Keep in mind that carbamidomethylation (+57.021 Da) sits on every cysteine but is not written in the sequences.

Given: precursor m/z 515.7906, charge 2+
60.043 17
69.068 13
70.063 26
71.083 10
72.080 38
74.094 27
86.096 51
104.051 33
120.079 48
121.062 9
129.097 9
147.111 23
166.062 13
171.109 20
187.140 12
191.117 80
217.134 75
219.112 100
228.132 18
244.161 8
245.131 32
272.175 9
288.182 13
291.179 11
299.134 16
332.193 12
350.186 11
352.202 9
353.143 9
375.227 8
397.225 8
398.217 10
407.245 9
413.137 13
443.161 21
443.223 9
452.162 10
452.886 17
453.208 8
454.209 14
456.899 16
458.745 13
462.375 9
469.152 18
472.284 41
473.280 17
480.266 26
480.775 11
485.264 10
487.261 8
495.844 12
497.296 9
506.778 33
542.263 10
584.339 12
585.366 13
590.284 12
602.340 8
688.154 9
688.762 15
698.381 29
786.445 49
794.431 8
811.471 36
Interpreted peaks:
70.06 immonium P
86.10 immonium L/I
104.05 immonium M
217.13 a2
228.13 y4-NH3++
245.13 b2
472.28 y4
506.78 precursor-H2O++
542.26 b5-NH3
585.37 y5
786.45 y7
Top candidate: MLSNIPISR (90%)
PTMs: none
Calculated monoisotopic mass: 1029.5641 Da
Mass error: +2.5 ppm
Intensity explained: 29%
Bonds covered: 3 of 8
Measured neutral mass: 1029.567 Da
Stretches of unproven order: M1-L2, S3-N4, P6-R9

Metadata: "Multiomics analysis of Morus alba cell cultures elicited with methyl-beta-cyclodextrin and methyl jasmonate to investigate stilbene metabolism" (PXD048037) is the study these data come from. Sample: Morus alba. The sample: material: suspension culture cells; extract: total protein, phenol extraction, tryptic digest; time: 48 h. Peptides were produced with trypsin as the protease. How were the spectra acquired? On 6550 iFunnel Q-TOF LC/MS, using CID.